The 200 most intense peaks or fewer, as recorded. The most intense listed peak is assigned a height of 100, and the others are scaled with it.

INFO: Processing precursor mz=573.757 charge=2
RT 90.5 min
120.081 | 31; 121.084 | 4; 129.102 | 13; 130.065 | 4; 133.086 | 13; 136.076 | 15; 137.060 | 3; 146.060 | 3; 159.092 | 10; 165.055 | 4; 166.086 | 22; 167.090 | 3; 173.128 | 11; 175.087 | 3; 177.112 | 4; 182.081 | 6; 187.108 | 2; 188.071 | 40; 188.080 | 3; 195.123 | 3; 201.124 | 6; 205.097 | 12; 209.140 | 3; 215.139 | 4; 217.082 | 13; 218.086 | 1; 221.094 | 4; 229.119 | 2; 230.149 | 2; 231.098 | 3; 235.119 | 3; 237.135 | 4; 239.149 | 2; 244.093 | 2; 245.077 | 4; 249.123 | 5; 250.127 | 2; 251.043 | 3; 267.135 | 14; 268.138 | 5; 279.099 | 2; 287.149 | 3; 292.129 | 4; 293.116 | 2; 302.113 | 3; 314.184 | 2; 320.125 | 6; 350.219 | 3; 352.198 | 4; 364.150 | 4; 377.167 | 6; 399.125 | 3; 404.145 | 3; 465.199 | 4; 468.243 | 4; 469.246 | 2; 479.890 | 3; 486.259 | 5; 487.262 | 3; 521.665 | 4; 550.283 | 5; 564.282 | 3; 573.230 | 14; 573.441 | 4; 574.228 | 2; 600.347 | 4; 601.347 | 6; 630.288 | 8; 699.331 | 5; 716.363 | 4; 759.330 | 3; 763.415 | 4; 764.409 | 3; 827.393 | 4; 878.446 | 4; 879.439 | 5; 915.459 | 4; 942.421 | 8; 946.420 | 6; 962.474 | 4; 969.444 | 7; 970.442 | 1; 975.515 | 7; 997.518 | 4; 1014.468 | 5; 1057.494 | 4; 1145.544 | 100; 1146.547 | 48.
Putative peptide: HVISMMQDW (90%)
Modifications: none; Molecular formula: C50H75N13O14S2; Matched intensity: 10%; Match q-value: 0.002; Species: Homo sapiens; Measured neutral mass: 1145.499 Da
Annotation: 159.092 immonium W; 205.097 y1; 209.140 a2; 237.135 b2; 302.113 y2-H2O; 320.125 y2; 350.219 b3; 550.283 b5-H2O; 699.331 b6; 827.393 b7; 942.421 b8

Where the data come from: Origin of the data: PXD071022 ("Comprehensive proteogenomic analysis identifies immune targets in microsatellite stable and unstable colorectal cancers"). The biological material was derived from Homo sapiens. Conditions of this sample: material: primary tumor tissue (large intestine); clinical group: colorectal adenocarcinoma; extract: HLA class I peptides (W6/32 immunoprecipitation). No protease digestion was performed before the peptides were measured. Acquisition was done on Orbitrap Ascend.